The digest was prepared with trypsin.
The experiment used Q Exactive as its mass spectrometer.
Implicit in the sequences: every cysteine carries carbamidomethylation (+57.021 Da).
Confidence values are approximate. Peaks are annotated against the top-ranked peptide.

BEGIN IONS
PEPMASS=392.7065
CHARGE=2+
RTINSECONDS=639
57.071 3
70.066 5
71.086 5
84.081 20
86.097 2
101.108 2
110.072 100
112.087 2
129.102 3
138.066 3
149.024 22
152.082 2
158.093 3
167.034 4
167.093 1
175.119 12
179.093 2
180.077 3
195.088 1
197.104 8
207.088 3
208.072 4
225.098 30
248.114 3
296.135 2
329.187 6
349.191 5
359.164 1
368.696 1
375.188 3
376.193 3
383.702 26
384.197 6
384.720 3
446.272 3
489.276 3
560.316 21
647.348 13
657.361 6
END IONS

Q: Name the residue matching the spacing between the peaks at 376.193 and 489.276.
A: Gap 113.083: leucine or isoleucine (L/I), residue mass 113.084.

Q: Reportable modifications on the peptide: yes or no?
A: None to report.

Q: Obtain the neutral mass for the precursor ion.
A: Neutral mass: 783.398 Da; formula: (m/z − 1.00728) × 2.

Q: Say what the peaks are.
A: 175.12 -> y1, 376.19 -> y3, 489.28 -> y4, 560.32 -> y5, 647.35 -> y6, 225.10 -> b2, 296.14 -> b3, 158.09 -> y1-NH3, 359.16 -> y3-NH3, 207.09 -> b2-H2O, 197.10 -> a2, 383.70 -> prec-H2O 2+, 384.20 -> prec-NH3 2+, 86.10 -> L/I immonium, 110.07 -> H immonium, 112.09 -> R-NH3 immonium

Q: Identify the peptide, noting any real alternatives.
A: HSALSNR (0.99)

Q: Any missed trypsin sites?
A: Count: 0.

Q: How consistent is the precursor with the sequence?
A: theoretical_mz=392.7067; error=-0.4 ppm.

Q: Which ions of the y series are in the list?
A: y1, y3, y4, y5 and y6.